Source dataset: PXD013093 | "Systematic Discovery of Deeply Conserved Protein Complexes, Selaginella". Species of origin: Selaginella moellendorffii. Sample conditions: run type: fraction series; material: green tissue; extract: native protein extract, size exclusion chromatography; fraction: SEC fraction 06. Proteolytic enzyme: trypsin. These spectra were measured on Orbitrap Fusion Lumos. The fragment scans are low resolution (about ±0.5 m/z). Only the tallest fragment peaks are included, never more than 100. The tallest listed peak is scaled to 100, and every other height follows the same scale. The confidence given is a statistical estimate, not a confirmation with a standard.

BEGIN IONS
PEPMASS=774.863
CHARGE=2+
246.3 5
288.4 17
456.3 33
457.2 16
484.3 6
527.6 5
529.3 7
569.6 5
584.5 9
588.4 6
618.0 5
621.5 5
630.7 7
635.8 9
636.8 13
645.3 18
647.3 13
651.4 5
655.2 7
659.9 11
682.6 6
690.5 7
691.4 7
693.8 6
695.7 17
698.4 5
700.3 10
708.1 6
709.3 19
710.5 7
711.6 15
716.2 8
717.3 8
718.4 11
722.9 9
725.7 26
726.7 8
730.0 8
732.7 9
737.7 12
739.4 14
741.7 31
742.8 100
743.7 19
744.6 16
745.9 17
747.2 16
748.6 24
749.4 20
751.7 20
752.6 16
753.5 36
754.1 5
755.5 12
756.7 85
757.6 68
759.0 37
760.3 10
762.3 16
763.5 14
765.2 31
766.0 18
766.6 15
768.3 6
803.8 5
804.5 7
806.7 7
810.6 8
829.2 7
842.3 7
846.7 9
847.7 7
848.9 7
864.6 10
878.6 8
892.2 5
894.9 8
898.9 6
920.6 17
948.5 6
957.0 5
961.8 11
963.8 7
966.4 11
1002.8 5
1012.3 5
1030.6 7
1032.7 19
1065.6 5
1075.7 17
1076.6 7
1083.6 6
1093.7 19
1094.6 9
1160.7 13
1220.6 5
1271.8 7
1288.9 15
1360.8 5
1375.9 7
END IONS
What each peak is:
- 288.4: y2
- 456.3: y4
- 527.6: y5
- 584.5: y6
- 588.4: b5
- 645.3: y12^2
- 682.6: y7-NH3
- 718.4: y13^2
- 846.7: y8
- 948.5: b8-NH3
- 961.8: y9
- 1032.7: y10
- 1065.6: a10
- 1075.7: b10-H2O
- 1093.7: b10
- 1094.6: b10 M+1
- 1160.7: y11
- 1271.8: y12-NH3
- 1288.9: y12
Sequences that fit:
1. IM(ox)QQADM(ox)DGAPALR (99%)
Modifications: oxidation on M2 and oxidation on M7
Theoretical neutral mass: 1547.7072 Da
Share of listed intensity explained: 17%
Bonds covered: 10 of 13
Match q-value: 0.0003
Order not shown by the fragments: M7-D8, P11-A12, L13-R14